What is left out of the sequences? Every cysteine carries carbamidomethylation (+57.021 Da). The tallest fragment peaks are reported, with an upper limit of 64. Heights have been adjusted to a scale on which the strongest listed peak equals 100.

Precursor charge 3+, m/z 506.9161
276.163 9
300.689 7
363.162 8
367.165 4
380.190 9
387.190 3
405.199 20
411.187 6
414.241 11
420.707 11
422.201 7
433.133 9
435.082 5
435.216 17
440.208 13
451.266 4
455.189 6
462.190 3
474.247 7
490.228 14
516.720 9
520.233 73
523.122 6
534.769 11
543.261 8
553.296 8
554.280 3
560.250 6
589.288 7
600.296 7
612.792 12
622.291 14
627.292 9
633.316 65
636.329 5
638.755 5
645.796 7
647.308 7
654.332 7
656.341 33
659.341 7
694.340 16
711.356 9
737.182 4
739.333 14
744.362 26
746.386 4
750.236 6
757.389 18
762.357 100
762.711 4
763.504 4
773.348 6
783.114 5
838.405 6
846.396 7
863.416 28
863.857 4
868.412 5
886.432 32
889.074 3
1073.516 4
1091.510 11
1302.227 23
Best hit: MKPADITELDETR
Match probability: 0.99
Not ruled out: none
Modifications: none; Bond coverage: 9 of 12; Protein match: Casein kinase II subunit beta (PDIGIT_LOCUS895, A0A9W4U3V5); Protein's organism: Periconia digitata
Peak labels:
276.163 9 y2
300.689 7 n/a
363.162 8 n/a
367.165 4 n/a
380.190 9 n/a
387.190 3 y3-H2O
405.199 20 y3
411.187 6 n/a
414.241 11 n/a
420.707 11 n/a
422.201 7 n/a
433.133 9 n/a
435.082 5 n/a
435.216 17 b8-NH3++
440.208 13 n/a
451.266 4 n/a
455.189 6 n/a
462.190 3 n/a
474.247 7 n/a
490.228 14 n/a
516.720 9 n/a
520.233 73 y4
523.122 6 n/a
534.769 11 n/a
543.261 8 b5
553.296 8 n/a
554.280 3 n/a
560.250 6 n/a
589.288 7 n/a
600.296 7 n/a
612.792 12 n/a
622.291 14 b11++
627.292 9 int. PADITE
633.316 65 y5
636.329 5 n/a
638.755 5 n/a
645.796 7 n/a
647.308 7 n/a
654.332 7 n/a
656.341 33 b6
659.341 7 n/a
694.340 16 y12++
711.356 9 n/a
737.182 4 n/a
739.333 14 n/a
744.362 26 y6-H2O
746.386 4 n/a
750.236 6 n/a
757.389 18 b7
762.357 100 y6
762.711 4 n/a
763.504 4 n/a
773.348 6 n/a
783.114 5 n/a
838.405 6 n/a
846.396 7 y7-NH3
863.416 28 y7
863.857 4 n/a
868.412 5 b8-H2O
886.432 32 b8
889.074 3 n/a
1073.516 4 y9-H2O
1091.510 11 y9
1302.227 23 n/a

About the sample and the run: Organism(s): Periconia digitata. Conditions of this sample: strain: Y3 (CNCM I-4278); material: mycelium. Peptides were generated by digestion with trypsin. The instrument in this experiment was timsTOF Pro.